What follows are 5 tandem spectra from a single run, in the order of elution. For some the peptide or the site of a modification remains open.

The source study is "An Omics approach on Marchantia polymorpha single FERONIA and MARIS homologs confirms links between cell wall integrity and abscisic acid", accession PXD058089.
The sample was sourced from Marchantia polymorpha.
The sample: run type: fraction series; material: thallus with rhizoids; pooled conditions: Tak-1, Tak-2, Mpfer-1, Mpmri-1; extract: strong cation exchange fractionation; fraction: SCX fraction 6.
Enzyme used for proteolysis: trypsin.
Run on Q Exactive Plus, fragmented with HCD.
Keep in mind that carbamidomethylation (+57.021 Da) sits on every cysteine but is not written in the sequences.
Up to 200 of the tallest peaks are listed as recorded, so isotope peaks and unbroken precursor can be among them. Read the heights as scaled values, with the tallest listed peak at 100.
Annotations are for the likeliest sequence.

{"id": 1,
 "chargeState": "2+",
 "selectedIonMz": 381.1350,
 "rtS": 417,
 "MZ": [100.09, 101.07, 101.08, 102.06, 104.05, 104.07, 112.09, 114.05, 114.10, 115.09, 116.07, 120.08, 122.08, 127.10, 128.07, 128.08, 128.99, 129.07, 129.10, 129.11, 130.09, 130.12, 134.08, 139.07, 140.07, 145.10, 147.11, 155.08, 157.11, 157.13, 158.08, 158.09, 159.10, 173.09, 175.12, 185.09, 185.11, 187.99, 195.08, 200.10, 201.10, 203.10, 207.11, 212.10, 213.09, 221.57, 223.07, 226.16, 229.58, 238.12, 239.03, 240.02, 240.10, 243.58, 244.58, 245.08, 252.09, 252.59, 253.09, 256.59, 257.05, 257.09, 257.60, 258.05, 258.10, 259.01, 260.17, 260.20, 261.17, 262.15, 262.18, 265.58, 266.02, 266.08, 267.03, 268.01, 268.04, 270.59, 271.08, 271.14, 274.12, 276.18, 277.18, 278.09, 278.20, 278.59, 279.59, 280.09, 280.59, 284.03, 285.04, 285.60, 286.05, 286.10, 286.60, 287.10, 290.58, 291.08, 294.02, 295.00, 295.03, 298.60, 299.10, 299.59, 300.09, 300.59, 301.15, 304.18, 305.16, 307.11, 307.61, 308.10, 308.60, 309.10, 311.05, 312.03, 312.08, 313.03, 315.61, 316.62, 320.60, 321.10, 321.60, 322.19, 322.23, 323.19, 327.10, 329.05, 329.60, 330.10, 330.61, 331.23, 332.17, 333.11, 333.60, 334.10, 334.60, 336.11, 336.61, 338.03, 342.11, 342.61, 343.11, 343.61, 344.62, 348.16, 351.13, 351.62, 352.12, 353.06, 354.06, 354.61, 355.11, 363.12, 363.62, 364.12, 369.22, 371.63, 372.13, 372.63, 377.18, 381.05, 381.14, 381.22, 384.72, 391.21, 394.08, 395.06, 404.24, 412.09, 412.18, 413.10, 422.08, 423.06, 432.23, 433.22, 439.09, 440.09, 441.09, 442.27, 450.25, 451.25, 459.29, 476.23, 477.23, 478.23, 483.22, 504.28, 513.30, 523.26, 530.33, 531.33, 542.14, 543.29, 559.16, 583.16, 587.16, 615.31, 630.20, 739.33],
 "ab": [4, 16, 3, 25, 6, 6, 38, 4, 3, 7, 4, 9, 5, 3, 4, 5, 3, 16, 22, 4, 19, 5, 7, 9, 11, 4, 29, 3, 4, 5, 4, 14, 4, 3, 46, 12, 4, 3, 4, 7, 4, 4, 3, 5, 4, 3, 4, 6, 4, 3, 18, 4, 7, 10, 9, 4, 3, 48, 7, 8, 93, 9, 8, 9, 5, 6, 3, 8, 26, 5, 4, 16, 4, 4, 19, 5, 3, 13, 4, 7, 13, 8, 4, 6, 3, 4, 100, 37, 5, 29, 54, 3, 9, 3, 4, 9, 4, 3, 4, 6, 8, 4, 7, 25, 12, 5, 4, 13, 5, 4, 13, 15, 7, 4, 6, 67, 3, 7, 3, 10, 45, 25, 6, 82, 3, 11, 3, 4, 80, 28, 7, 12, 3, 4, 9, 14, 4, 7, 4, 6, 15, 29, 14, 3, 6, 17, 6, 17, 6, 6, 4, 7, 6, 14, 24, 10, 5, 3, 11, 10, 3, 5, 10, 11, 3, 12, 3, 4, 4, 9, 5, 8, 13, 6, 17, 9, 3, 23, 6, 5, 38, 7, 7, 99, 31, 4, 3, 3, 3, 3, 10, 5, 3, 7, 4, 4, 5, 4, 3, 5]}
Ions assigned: none
Putative peptide: unidentified

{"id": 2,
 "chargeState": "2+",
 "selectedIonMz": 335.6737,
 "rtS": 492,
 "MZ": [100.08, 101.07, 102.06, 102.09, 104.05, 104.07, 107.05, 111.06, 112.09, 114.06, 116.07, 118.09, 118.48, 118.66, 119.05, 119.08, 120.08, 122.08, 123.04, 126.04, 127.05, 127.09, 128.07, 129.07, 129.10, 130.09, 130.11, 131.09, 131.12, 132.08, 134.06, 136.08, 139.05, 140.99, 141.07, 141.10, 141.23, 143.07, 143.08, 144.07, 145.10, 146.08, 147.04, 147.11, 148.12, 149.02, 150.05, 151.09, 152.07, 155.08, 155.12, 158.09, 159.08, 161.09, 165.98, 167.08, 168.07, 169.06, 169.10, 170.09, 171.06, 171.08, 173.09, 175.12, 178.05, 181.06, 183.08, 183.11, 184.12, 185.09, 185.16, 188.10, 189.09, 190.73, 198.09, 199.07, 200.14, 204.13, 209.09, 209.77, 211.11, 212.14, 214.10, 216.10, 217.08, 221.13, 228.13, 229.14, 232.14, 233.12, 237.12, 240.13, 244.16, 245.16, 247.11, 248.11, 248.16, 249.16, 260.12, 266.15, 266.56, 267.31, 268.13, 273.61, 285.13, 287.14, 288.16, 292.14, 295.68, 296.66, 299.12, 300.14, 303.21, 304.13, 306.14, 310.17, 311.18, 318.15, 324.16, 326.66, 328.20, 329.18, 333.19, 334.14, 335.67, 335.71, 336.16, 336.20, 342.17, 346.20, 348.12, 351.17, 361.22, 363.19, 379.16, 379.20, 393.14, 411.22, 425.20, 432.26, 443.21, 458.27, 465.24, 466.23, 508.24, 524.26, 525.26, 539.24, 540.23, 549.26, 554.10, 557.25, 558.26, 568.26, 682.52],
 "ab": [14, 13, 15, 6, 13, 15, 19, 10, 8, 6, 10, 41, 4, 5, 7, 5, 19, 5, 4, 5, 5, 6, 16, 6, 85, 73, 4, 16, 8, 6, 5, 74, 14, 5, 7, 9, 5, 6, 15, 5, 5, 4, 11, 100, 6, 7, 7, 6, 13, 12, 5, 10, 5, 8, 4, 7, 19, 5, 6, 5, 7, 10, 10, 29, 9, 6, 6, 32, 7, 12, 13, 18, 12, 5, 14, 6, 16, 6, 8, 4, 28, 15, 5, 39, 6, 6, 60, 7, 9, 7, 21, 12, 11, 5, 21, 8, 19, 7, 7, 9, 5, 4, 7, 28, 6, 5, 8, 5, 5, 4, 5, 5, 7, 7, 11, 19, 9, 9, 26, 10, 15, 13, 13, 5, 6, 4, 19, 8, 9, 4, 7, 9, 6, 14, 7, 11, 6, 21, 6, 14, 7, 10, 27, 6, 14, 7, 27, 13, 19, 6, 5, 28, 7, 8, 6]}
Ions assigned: none
Putative peptide: no peptide assigned

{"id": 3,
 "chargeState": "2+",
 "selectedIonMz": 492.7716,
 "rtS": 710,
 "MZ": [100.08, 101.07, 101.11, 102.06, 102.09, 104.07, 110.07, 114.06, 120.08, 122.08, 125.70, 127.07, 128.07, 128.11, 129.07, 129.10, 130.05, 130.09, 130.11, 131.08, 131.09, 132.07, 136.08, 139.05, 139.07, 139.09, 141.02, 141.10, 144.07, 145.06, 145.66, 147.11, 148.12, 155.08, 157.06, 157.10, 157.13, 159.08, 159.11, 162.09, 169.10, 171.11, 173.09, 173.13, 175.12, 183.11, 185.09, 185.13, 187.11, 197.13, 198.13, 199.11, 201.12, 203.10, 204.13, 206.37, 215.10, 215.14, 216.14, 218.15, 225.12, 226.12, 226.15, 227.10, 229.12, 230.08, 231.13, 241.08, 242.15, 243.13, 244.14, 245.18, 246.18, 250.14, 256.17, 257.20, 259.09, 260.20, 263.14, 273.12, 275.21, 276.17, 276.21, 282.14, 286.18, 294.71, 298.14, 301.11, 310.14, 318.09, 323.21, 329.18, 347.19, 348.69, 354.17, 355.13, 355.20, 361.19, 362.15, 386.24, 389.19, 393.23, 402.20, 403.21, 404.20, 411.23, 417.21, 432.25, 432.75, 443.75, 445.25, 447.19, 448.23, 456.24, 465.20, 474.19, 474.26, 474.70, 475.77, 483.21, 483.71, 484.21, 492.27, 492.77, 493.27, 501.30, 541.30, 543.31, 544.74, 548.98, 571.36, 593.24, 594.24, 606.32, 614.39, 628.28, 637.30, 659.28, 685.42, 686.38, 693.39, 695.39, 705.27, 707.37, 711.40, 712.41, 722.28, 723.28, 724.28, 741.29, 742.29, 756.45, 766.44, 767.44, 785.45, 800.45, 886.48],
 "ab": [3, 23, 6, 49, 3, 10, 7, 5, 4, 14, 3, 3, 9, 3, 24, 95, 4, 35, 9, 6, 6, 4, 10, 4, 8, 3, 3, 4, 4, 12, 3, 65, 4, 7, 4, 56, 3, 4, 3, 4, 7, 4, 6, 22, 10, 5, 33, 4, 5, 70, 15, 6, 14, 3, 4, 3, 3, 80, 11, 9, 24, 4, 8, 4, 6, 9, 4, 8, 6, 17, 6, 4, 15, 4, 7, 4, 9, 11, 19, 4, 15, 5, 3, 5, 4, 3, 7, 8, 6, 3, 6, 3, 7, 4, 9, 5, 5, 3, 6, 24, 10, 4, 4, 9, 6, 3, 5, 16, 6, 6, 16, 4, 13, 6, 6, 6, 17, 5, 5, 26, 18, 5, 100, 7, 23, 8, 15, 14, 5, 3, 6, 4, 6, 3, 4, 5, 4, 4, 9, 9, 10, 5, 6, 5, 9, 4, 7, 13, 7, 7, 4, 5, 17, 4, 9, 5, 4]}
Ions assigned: none
Putative peptide: unidentified

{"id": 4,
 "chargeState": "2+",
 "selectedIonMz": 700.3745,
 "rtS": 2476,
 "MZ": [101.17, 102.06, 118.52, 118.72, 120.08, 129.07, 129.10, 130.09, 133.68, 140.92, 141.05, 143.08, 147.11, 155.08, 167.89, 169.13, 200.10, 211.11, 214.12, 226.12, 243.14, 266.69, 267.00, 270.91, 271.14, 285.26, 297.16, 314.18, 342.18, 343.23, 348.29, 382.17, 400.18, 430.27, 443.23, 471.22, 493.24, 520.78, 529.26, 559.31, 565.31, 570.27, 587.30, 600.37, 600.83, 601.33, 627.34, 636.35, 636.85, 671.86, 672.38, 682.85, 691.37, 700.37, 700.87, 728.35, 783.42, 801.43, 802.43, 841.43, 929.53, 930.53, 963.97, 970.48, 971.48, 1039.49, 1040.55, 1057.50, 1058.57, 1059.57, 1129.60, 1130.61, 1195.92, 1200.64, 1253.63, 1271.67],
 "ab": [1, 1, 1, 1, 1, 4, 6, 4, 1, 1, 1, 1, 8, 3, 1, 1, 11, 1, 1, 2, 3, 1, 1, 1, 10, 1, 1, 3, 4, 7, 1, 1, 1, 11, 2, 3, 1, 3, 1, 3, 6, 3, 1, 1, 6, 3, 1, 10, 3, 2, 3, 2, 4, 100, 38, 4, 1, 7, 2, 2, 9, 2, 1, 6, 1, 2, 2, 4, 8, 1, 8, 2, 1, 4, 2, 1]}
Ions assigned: 147.11 (y1 +K); 929.53 (y9); 1200.64 (y12 +EAA); 600.83 (y12++); 1271.67 (y13 +A); 636.35 (y13++); 200.10 (b2 +QA); 400.18 (b4 +EA); 471.22 (b5 +A); 1253.63 (b13); 129.10 (y1-H2O); 130.09 (y1-NH3); 627.34 (y13-H2O++); 382.17 (b4-H2O); 691.37 (parent-H2O++); 700.37 (parent++); 214.12 (internal AAA); 102.06 (imm E); 601.33 (y12++ isotope); 636.85 (y13++ isotope); 700.87 (parent++ isotope); 930.53 (y9 isotope)
Putative peptide: QAEAAAARRAAADK (confidence 0.60); alternatively another sequence or form (confidence 0.40)

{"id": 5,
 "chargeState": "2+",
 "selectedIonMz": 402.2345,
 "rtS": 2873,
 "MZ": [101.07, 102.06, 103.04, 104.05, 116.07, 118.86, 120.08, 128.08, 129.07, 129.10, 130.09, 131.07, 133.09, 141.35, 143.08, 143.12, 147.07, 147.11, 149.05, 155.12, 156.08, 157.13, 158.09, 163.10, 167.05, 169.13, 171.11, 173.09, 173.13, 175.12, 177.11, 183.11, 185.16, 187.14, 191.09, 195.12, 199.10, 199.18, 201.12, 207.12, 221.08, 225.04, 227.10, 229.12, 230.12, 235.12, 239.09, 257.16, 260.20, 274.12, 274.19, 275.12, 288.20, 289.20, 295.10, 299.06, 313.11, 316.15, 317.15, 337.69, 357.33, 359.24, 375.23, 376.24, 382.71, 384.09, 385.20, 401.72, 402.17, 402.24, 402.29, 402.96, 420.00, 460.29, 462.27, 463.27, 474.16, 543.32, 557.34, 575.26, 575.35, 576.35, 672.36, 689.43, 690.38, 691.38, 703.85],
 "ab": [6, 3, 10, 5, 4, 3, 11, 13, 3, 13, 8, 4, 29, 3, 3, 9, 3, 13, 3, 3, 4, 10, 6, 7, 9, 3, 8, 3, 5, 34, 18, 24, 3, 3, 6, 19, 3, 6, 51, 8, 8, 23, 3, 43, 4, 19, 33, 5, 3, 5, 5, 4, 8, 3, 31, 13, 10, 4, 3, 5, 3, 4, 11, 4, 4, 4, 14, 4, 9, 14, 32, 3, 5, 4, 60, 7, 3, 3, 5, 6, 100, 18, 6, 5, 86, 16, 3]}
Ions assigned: 175.12 (y1 +R); 274.19 (y2 +V); 375.23 (y3 +T); 462.27 (y4 +S); 575.35 (y5 +L); 690.38 (y6 +D); 229.12 (b2 +LD); 158.09 (y1-NH3); 257.16 (y2-NH3); 557.34 (y5-H2O); 201.12 (a2); 316.15 (internal DLS); 230.12 (b2 isotope); 376.24 (y3 isotope); 463.27 (y4 isotope); 576.35 (y5 isotope); 691.38 (y6 isotope)
Putative peptide: LDLSTVR (confidence 0.98)
Chemical formula: C34H62N10O12
Theoretical neutral mass: 802.4549 Da
Precursor error: -0.5 ppm
Organism: Marchantia polymorpha